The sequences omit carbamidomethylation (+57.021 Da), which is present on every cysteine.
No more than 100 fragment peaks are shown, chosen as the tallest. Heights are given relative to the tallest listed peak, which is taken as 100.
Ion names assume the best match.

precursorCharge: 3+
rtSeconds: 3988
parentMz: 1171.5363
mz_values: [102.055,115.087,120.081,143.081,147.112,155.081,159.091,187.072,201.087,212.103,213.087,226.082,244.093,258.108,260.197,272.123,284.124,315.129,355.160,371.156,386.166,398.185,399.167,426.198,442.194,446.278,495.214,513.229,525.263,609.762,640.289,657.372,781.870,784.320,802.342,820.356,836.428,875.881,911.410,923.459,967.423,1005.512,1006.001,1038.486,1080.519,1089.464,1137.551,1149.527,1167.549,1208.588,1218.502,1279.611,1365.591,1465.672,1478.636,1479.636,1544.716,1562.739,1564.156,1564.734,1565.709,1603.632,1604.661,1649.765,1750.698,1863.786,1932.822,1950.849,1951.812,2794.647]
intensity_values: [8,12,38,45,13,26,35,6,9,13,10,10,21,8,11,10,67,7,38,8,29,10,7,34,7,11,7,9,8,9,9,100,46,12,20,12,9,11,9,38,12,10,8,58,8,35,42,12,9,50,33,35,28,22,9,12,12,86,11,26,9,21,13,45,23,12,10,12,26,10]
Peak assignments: nothing assigned
Top hit: not identified
Neutral mass: 3511.587 Da

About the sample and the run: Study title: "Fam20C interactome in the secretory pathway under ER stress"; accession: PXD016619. Species of origin: Homo sapiens. The study asks how the secretory pathway kinase Fam20C acts during ER stress. HepG2 cells expressing FLAG-tagged Fam20C were treated with DMSO or thapsigargin, and Fam20C-interacting proteins were immunoprecipitated and identified by LC-MS/MS. PDI immunoprecipitates were also analysed to map phosphorylation sites. Conditions of this sample: strain: HepG2; material: cells; genotype: FLAG-tagged Fam20C overexpression; extract: anti-FLAG immunoprecipitation, in-gel digest. Protein cleavage by trypsin. Fragmentation: HCD; instrument: Q Exactive.